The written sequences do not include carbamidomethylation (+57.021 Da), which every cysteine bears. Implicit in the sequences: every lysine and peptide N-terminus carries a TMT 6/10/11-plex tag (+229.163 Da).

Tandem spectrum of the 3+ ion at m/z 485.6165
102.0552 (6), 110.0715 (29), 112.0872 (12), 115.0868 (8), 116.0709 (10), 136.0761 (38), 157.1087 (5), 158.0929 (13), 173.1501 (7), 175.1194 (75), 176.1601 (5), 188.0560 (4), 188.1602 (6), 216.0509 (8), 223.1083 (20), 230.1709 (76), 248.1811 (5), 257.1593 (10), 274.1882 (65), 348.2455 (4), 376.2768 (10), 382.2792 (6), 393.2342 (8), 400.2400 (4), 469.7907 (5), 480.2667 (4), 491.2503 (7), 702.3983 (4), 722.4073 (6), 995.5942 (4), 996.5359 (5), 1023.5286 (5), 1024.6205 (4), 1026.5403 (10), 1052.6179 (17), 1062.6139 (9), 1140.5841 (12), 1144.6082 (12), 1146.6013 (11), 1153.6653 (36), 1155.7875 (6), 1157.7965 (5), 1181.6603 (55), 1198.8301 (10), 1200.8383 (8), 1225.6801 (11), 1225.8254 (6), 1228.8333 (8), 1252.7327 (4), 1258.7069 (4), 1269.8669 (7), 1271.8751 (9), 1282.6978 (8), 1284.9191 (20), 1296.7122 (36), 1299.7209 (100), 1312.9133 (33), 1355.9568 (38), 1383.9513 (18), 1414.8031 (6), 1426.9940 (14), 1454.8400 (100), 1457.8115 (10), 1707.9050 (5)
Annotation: y1 at 175.1194, y2 at 274.1882, y8 at 1062.6139, b1 at 393.2342, b2 at 480.2667, b4++ at 469.7907, b5 at 995.5942, b6 at 1052.6179, b7 at 1181.6603, y1-H2O at 157.1087, y1-NH3 at 158.0929, y2-NH3 at 257.1593, a6 at 1024.6205, a7 at 1153.6653, precursor at 1454.8400, imm(E) at 102.0552, imm(R-NH3) at 112.0872, imm(Y) at 136.0761, intact tag at 230.1709
Top hit: YSTKGGEVR [99%]
Error: -1.2 ppm
Explained intensity: 49%
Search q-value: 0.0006
Organism: Homo sapiens
Measured neutral mass: 1453.828 Da

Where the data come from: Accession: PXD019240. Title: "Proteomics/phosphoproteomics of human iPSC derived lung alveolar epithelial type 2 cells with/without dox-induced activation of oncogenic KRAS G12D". The sample material stems from Homo sapiens. Recorded for this sample: strain: iPSC line with NKX2-1 GFP and SFTPC tdTomato reporters; material: iPSC-derived alveolar epithelial type 2 cells; genotype: doxycycline-inducible KRAS G12D in AAVS1; extract: whole proteome; tmt mix: doxycycline vs vehicle. The sample was digested using trypsin. The experiment used Q Exactive HF-X as its mass spectrometer. Peaks come from MaxQuant's processed lists, in which most multiply charged fragments are given as 1+.